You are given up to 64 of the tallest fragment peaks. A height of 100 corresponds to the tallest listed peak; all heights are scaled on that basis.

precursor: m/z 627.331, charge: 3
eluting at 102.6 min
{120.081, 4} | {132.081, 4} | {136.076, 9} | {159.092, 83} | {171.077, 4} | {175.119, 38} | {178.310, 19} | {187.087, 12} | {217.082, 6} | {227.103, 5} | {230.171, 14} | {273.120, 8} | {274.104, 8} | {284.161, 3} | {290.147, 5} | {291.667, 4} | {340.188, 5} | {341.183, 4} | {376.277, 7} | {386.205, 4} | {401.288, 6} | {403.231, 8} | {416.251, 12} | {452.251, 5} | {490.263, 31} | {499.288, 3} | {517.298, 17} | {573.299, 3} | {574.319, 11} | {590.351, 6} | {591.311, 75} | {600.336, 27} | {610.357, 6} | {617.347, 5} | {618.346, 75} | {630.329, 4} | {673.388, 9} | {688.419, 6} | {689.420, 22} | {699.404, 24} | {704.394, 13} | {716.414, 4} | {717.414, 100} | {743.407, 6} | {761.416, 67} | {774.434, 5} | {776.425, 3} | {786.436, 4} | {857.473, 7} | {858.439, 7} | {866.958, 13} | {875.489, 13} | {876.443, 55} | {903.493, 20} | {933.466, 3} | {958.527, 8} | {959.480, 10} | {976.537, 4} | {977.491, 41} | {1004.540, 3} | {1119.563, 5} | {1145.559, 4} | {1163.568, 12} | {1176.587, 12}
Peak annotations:
m/z 175.119: y1
m/z 290.147: y2
m/z 403.231: y3
m/z 490.263: y4
m/z 591.311: y5
m/z 704.394: y6
m/z 761.416: y7
m/z 876.443: y8
m/z 977.491: y9
m/z 1163.568: y10
m/z 416.251: b1
m/z 517.298: b2
m/z 618.346: b3
m/z 717.414: b4
m/z 903.493: b5
m/z 1004.540: b6
m/z 1119.563: b7
m/z 1176.587: b8
m/z 273.120: y2-17
m/z 386.205: y3-17
m/z 573.299: y5-18
m/z 743.407: y7-18
m/z 858.439: y8-18
m/z 959.480: y9-18
m/z 1145.559: y10-18
m/z 499.288: b2-18
m/z 600.336: b3-18
m/z 699.404: b4-18
m/z 590.351: a3
m/z 689.420: a4
m/z 217.082: int. TD
m/z 274.104: int. TDG
m/z 159.092: W immonium
m/z 230.171: tag ion
Best hit: [TMT6plex]-WTTVWTDGLTSLDR
Posterior probability: 99%
Other possibilities: none in contention
Elemental formula: C82[13C]4H131N20[15N]O26; Theoretical neutral mass: 1878.9679 Da; Bonds covered: 13 of 13; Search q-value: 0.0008; Specificity: one end was not made by the enzyme; Residues the ladder does not order: none

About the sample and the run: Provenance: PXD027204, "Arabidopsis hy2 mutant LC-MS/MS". This one is from Arabidopsis thaliana. Sample conditions: strain: Col-4; material: seedlings; genotype: wild type; medium: half-strength Murashige and Skoog, 1% sucrose, agar; fraction: 5. Proteolysis was carried out with trypsin. Mass spectrometer Orbitrap Fusion Lumos, fragmentation HCD.